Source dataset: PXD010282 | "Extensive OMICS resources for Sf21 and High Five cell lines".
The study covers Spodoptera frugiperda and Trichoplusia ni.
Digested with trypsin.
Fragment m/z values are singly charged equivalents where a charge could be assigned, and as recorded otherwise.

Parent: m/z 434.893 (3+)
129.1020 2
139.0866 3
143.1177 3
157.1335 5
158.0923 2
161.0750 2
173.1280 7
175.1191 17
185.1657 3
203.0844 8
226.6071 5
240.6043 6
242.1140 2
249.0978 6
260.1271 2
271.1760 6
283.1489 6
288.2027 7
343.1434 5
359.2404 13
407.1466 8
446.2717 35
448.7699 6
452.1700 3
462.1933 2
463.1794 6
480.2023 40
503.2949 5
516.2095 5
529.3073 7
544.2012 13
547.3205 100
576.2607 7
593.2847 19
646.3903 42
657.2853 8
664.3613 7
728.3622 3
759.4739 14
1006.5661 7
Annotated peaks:
y1 +R 175.1191
y2 +L 288.2027
y3 +A 359.2404
y4 +S 446.2717
y5 +T 547.3205
y6 +V 646.3903
y7 +L 759.4739
y8^2 +H 448.7699
b3 +MM(ox)Q 407.1466
b4 +H 544.2012
b5 +L 657.2853
y1-NH3 158.0923
y2-NH3 271.1760
y5-H2O 529.3073
b3-CH4SO 343.1434
b4-CH4SO 480.2023
b5-CH4SO 593.2847
a4 516.2095
Candidates:
1. MM(ox)QHLVTSALR, 50%
2. M(ox)MQHLVTSALR, 50%
The fragments leave the site open.
Protein: ER membrane protein complex subunit 8/9 homolog (LOC113498052, A0A7E5VZJ6)
Location: 127-137
Organism: Trichoplusia ni
Precursor neutral mass: 1301.657 Da